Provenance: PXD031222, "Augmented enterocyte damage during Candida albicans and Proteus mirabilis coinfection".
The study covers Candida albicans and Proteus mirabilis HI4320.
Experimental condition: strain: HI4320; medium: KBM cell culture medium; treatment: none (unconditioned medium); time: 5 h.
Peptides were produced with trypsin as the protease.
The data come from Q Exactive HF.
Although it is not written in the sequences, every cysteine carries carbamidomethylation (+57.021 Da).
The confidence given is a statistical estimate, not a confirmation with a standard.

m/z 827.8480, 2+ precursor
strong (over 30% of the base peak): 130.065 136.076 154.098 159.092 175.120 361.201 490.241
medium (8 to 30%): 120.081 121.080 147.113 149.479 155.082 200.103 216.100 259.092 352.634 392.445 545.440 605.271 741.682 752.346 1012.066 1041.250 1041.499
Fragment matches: 120.08 [imm. F], 159.09 [imm. W], 175.12 [y1], 200.10 [b2], 361.20 [y2], 490.24 [y3], 605.27 [y4], 752.35 [y5]
Sequences that fit:
#1 QAWSNNSDFDEWR 0.99
Modifications: none
Elemental formula: C72H95N21O25
Order not fixed by the main ion series: Q1-A2, W3-D8